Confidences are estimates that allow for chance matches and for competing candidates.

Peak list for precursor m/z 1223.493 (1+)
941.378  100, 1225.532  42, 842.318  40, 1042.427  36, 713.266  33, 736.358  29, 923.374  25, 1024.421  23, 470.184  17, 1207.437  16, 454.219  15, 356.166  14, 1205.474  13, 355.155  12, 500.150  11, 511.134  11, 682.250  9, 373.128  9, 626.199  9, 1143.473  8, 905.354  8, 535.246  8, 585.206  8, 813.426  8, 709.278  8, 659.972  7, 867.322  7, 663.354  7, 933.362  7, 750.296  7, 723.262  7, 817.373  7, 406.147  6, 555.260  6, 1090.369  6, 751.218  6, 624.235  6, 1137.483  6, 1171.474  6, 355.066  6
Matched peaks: {"y6": 736.358, "b3 +DEQ": 373.128, "b5 +DP": 585.206, "b6 +Q": 713.266, "b7 +E": 842.318, "b8 +V": 941.378, "b9 +T": 1042.427, "b8-H2O": 923.374, "b9-H2O": 1024.421, "precursor-H2O": 1205.474, "int(PQE)": 355.155, "int(PQEV)": 454.219, "int(EQDP)": 470.184}
Proposed peptide: DEQDPQEVTY
ID confidence: near certain
Elemental formula: C51H74N12O23; Theoretical neutral mass: 1222.4990 Da; Share of listed intensity explained: 59%; Bonds covered: 7 of 9; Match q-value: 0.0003; Neutral mass: 1222.486 Da

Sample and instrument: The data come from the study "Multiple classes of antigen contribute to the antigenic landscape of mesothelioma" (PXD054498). Organism of origin: Homo sapiens. Conditions of this sample: material: pleural effusion cells; clinical group: epithelioid malignant pleural mesothelioma; extract: HLA class I peptides (W6/32 immunoprecipitation). Protease digestion: not performed. Instrument: Bruker Daltonics timsTOF series.